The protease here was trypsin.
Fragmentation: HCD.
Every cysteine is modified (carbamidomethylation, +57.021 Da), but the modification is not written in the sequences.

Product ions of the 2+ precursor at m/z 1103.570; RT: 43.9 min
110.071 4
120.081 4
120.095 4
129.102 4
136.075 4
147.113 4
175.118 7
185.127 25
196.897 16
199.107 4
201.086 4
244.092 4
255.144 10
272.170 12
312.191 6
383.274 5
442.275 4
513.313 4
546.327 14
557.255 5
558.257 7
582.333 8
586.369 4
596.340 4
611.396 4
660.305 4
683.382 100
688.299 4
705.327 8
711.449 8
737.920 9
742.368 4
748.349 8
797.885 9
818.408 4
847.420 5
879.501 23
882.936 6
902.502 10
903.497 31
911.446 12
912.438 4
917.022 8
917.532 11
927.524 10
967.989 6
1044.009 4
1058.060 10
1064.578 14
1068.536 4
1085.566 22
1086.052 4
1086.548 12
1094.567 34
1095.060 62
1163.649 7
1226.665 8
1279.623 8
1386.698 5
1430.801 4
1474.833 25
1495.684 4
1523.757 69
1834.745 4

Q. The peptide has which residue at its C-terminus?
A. R, that is, arginine.

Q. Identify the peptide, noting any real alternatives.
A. ILRGQDHCGIESEVVAGIPR
Estimated probability: 99%
Could also be: none in contention

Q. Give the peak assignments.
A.
110.07 → H immonium
175.12 → y1
244.09 → int QD
255.14 → y2-NH3
272.17 → y2
383.27 → b3
442.28 → y4
513.31 → y5
683.38 → b6
711.45 → y7
748.35 → b13 2+
797.89 → b14 2+
847.42 → b15 2+
882.94 → b16 2+
911.45 → b17 2+
912.44 → y17 2+
927.52 → y9
967.99 → b18 2+
1094.57 → precursor-H2O 2+
1095.06 → precursor-NH3 2+
1226.67 → y12
1279.62 → b11
1386.70 → y13
1495.68 → b13
1523.76 → y14

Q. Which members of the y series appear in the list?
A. y1, y2, y4, y5, y7, y9, y12, y13, y14 and y17.

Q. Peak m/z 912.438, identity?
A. m/z 912.438 is due to y17 2+, that is, the last 17 residues (GQDHCGIESEVVAGIPR), charge 2+.

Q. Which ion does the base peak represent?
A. m/z 683.382 is b6: the first 6 residues (ILRGQD), charge 1+.

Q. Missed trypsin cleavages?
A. It contains 1, located after R3.